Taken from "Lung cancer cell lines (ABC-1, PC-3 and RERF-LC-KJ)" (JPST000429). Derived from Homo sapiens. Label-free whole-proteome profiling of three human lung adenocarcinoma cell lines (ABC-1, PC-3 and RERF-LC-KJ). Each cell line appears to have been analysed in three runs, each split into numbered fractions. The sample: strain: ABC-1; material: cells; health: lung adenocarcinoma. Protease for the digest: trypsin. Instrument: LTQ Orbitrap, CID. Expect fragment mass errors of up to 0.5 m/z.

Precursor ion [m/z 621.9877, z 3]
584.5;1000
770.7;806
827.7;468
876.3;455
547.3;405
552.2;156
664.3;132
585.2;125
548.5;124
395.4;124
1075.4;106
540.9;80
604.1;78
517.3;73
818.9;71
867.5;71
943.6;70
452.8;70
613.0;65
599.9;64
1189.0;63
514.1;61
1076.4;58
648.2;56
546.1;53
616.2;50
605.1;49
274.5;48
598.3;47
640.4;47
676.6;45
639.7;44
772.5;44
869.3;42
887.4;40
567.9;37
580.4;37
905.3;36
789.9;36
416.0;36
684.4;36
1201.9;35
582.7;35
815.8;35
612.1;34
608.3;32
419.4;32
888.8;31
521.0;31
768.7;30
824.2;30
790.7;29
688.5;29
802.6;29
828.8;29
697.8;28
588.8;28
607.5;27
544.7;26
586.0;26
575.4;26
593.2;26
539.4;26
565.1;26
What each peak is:
y7++	395.4
y16+++	584.5
y6-H2O	585.2
y6-H2O iso1	586.0
b15++	802.6
y8 or y16++	876.3
b8	887.4
b10	1075.4
b10 iso1	1076.4
Candidate sequences:
#1 LSDSQKMPTSWLAASNK (more likely than not)
Neutral mass: 1862.941 Da